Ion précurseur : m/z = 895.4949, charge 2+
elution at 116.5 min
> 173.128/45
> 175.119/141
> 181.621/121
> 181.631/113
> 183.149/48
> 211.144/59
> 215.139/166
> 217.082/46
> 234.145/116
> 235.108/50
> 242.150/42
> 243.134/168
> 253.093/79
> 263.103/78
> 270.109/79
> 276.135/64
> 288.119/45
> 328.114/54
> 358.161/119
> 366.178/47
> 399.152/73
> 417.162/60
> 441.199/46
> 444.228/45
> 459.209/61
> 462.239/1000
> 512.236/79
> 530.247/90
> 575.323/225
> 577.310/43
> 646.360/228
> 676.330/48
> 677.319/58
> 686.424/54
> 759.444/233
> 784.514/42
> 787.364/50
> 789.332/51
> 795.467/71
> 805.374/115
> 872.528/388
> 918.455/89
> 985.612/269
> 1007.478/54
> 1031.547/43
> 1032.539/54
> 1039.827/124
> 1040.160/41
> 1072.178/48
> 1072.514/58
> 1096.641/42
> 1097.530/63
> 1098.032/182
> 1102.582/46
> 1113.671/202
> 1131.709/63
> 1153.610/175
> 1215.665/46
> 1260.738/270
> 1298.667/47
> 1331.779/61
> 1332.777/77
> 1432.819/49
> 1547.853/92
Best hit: LEDTAFQILLALPMSK
ID confidence: almost certain
Modified residues: none
Monoisotopic mass: 1788.9696 Da
Matched intensity: 70%
Cleavages seen: 12 of 15
From protein: Leucine-rich PPR motif-containing protein, mitochondrial (Lrpprc, G3GV47)
Neutral mass: 1788.975 Da
Fragment annotation: int(LP-CO) 183.149 | int(LP) 211.144 | a2 215.139 | int(DT) 217.082 | y2 234.145 | int(QI) 242.150 | b2 243.134 | int(DTA-H2O) 270.109 | int(FQ) 276.135 | int(DTA) 288.119 | b3 358.161 | int(EDTA) 417.162 | b4-H2O 441.199 | y4-H2O 444.228 | b4 459.209 | y4 462.239 | b5-H2O 512.236 | b5 530.247 | y5 575.323 | y6 646.360 | b6 677.319 | y7 759.444 | b7-H2O 787.364 | b7 805.374 | y8 872.528 | b8 918.455 | y9 985.612 | b9 1031.547 | y10-NH3 1096.641 | y10 1113.671 | b11 1215.665 | y11 1260.738 | y12 1331.779 | y12 iso1 1332.777 | y13 1432.819 | y14 1547.853

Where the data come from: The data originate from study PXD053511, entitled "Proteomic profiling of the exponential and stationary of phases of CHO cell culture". The sample comes from Cricetulus griseus. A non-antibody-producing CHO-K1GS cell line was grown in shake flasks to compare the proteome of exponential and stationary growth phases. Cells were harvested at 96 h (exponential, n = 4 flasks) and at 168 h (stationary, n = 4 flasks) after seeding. Conditions of this sample: strain: CHO-K1GS (non-antibody producing); material: cell pellet; medium: CD FortiCHO with 4 mM L-glutamine; treatment: cycloheximide before harvest; dose: 100 µg/ml for 5 min; time: 96 h (exponential phase). The protein sample was treated with trypsin for digestion. The instrument in this experiment was Orbitrap Eclipse; ions were fragmented by HCD.